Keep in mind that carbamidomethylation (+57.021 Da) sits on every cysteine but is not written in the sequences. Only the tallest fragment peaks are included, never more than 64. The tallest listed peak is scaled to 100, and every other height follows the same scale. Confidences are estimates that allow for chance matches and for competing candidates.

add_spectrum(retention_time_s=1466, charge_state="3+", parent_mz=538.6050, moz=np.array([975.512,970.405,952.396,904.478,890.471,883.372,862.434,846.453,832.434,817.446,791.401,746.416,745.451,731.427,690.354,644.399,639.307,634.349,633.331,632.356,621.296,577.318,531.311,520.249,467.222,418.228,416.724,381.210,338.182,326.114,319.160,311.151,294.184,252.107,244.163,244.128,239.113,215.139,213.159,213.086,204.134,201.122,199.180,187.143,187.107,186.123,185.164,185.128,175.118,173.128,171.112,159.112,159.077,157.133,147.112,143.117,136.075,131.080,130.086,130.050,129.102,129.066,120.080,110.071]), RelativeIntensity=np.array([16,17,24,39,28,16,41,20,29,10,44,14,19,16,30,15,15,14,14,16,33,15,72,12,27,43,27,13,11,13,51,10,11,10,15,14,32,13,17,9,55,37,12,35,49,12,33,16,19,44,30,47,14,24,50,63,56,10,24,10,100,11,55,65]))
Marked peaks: 147.112 is y(1), 204.134 is y(2), 319.160 is y(3), 418.228 is y(4), 531.311 is y(5), 644.399 is y(6), 731.427 is y(7), 846.453 is y(8), 239.113 is b(2), 338.182 is b(3), 467.222 is b(4), 639.307 is b(6), 883.372 is b(8), 970.405 is b(9), 129.102 is y(1)-H2O, 130.086 is y(1)-NH3, 186.123 is y(2)-H2O, 187.107 is y(2)-NH3, 520.249 is b(5)-H2O, 621.296 is b(6)-H2O, 311.151 is b(6)-H2O++, 952.396 is b(9)-H2O, 110.071 is imm H
Top candidate: HTVEATEDSIIVDGK [secure, 99%]
Explained intensity: 44%
Bonds covered: 12 of 14
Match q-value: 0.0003
Observed mass: 1612.793 Da

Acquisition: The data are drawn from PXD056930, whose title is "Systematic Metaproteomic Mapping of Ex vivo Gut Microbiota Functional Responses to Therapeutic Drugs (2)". Proteins were subjected to digestion with trypsin. Mass spectrometer Orbitrap Exploris 480, fragmentation HCD.